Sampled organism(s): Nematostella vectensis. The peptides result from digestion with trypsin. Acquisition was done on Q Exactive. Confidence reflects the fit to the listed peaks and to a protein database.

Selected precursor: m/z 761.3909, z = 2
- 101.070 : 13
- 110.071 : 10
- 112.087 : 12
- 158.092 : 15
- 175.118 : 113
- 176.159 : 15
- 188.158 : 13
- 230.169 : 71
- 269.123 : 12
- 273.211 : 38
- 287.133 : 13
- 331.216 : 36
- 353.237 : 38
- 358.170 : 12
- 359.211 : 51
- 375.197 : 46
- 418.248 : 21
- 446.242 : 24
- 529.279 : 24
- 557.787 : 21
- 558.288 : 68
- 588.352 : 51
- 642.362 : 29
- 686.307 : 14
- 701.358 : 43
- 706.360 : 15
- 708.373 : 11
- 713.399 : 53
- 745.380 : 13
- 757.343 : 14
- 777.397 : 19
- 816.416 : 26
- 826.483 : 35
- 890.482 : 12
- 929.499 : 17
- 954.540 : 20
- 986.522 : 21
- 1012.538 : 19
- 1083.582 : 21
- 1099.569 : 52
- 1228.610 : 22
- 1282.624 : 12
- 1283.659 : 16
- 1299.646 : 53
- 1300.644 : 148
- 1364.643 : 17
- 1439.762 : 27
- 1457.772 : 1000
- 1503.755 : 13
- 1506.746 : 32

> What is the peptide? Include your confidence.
{"[+229.1629]-ESM[+15.9949]IALQEAER": 0.99}

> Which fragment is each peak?
y1 at 175.118 | whole tag at 230.169 | b5-CH4SO at 713.399 | y10-CH4SO at 1099.569 | b1 at 359.211 | y3 at 375.197 | a1 at 331.216 | b6-CH4SO at 826.483 | b4-CH4SO at 642.362 | y7 at 816.416 | b2 at 446.242 | b3-CH4SO at 529.279 | b8-CH4SO at 1083.582 | a2 at 418.248 | b7-CH4SO at 954.540 | y9-CH4SO at 1012.538 | b5 at 777.397 | y8 at 929.499 | b10-CH4SO at 1283.659 | b4 at 706.360 | y1-NH3 at 158.092 | y2-NH3 at 287.133 | imm(Q) at 101.070 | y6 at 745.380 | imm(R-NH3) at 112.087 | y3-NH3 at 358.170 | b6 at 890.482